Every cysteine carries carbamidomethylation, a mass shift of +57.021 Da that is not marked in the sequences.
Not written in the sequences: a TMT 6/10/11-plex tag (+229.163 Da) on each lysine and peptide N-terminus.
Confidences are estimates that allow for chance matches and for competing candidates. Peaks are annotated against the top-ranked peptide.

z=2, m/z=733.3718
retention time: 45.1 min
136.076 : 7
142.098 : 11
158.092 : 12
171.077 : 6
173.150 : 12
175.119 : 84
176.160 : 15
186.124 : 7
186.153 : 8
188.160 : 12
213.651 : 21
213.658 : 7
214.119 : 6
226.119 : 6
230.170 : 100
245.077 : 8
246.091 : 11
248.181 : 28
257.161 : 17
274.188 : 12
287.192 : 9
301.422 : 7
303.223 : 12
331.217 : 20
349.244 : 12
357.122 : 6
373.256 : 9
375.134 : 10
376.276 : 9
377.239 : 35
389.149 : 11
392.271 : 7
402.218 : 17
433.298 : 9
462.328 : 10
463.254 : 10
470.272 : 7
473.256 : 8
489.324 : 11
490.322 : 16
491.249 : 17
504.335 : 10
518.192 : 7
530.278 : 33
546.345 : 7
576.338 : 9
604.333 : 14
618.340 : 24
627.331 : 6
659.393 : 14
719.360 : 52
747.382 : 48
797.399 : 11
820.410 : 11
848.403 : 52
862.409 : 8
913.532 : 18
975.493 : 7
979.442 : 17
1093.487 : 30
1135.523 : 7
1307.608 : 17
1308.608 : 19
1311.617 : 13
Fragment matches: tag ion 230.170, y1+ 175.119, b4+ 719.360, b5+ 848.403, y6+ 747.382, b7+ 1093.487, y5+ 618.340, b1+ 331.217, b6+ 979.442, y2-NH3+ 257.161, b2+ 491.249, b3+ 604.333, y2+ 274.188, a1+ 303.223, y1-NH3+ 158.092, int MN 246.091, int CLD 389.149, a5+ 820.410, a2+ 463.254, int EMN 375.134, a3+ 576.338, y3+ 373.256, int DE 245.077, y7+ 862.409, y9+ 1135.523, int CLDE 518.192, y8+ 975.493, int NV-CO 186.124, y4-NH3+ 470.272, int NV 214.119, int EMN-H2O 357.122
ID: TCLDEMNVVR
ID confidence: confident, 99%
Formula: C57[13C]4H105N16[15N]O20S2 | Monoisotopic mass: 1464.7268 Da | Precursor mass error: +1.5 ppm | Bond coverage: 9 of 9 | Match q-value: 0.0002 | Protein's organism: Mus musculus | Observed mass: 1464.729 Da | Order not fixed by the main ion series: none

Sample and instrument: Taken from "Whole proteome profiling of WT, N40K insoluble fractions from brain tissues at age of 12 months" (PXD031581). Derived from Mus musculus. Sample details: run type: fraction series; material: hippocampus; time: 12 months of age; extract: RIPA-insoluble fraction (8 M urea, 2% SDS); tmt mix: wild type and N40K transgenic; fraction: 35. enzyme=trypsin. Peptides were fragmented with HCD and the spectra were recorded on Q Exactive HF.